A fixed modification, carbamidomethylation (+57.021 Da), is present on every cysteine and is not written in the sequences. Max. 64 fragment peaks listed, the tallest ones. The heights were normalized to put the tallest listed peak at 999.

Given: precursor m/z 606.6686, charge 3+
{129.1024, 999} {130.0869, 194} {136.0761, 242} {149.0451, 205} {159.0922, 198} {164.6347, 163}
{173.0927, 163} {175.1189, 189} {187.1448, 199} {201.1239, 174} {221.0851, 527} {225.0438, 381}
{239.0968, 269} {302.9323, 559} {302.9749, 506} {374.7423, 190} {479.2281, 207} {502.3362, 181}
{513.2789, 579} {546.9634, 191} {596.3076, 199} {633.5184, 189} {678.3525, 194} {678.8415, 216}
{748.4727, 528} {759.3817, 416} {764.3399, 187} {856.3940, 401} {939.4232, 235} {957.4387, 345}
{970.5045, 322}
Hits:
1. NRLEPMDTIFVKQVK (confidence 90%)
Modifications: none; Molecular formula: C81H136N22O23S; Monoisotopic mass: 1816.9869 Da; Share of listed intensity explained: 38%; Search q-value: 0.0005; Organism: Homo sapiens; Order not shown by the fragments: N1-E4, P5-D7, F10-V11, K12-K15
Annotation: 129.10: y(1)-H2O, 130.09: y(1)-NH3, 374.74: y(6)(2+), 479.23: b(8)(2+), 502.34: y(4), 513.28: b(4), 748.47: y(6), 856.39: b(7), 957.44: b(8)

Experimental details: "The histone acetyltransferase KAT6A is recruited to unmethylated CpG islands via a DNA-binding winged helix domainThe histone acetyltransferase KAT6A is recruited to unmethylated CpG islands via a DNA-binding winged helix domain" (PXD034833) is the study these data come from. In terms of species, the sample is from Homo sapiens. Protease used: trypsin. MS2 spectra: HCD, acquired on Q Exactive HF.